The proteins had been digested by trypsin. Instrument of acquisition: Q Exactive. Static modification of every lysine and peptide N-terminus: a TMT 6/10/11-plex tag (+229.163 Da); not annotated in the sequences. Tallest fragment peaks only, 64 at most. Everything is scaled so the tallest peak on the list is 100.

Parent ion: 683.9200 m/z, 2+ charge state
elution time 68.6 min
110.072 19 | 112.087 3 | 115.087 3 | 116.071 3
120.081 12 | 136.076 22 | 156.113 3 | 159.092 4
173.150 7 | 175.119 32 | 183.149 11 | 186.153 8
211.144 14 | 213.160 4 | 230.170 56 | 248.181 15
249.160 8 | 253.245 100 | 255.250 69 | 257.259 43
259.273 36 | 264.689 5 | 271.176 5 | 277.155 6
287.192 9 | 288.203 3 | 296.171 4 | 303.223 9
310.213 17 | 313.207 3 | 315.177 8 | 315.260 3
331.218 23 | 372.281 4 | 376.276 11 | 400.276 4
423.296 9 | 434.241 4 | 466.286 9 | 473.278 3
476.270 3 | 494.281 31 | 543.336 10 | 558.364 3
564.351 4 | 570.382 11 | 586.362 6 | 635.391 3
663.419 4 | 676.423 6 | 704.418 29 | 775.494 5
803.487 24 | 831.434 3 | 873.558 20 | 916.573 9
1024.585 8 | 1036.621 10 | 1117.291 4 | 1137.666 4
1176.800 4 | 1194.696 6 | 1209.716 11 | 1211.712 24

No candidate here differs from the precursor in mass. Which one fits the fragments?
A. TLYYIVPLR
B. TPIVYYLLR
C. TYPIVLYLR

C. Matched b and y ions by option: 4 for A, 6 for B and 11 for C.

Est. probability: 99%
Annotation:
m/z 112.087: imm. R-17
m/z 136.076: imm. Y
m/z 175.119: y1
m/z 230.170: intact tag
m/z 271.176: y2-17
m/z 288.203: y2
m/z 303.223: a1
m/z 310.213: internal PIV
m/z 331.218: b1
m/z 423.296: internal PIVL
m/z 434.241: y3-17
m/z 466.286: a2
m/z 473.278: internal YPIV
m/z 476.270: b2-18
m/z 494.281: b2
m/z 564.351: y4
m/z 586.362: internal PIVLY
m/z 663.419: y5
m/z 676.423: a4
m/z 704.418: b4
m/z 775.494: a5
m/z 803.487: b5
m/z 873.558: y7
m/z 916.573: b6
m/z 1036.621: y8